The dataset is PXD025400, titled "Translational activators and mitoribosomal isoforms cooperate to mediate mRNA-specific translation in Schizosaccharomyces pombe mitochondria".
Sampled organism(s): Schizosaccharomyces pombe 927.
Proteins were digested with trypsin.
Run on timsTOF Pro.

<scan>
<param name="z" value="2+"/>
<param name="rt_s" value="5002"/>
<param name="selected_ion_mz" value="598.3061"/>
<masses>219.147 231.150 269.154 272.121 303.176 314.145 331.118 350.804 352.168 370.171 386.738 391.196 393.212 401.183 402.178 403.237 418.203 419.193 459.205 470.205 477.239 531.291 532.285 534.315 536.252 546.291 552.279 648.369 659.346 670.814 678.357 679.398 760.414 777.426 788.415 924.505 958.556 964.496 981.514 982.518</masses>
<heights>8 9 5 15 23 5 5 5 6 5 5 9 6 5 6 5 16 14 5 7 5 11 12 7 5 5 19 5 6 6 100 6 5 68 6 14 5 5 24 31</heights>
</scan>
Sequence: DVGFVFLDQR
Reliability: secure, 99%
Mods: none | Chemical formula: C55H82N14O16 | Monoisotopic mass: 1194.6033 Da | Share of listed intensity explained: 64% | Backbone bonds with an ion: 7 of 9 | Protein: Phospholipid-transporting ATPase dnf2 (dnf2, Q09891) | Measured neutral mass: 1194.598 Da
Peak labels:
303.18: y2
418.20: y3
531.29: y4
678.36: y5
777.43: y6
924.51: y7
981.51: y8
272.12: b3
419.19: b4
964.50: y8-NH3
532.29: y9-NH3++
401.18: b4-H2O
760.41: b7-H2O
391.20: a4
403.24: internal-VGFV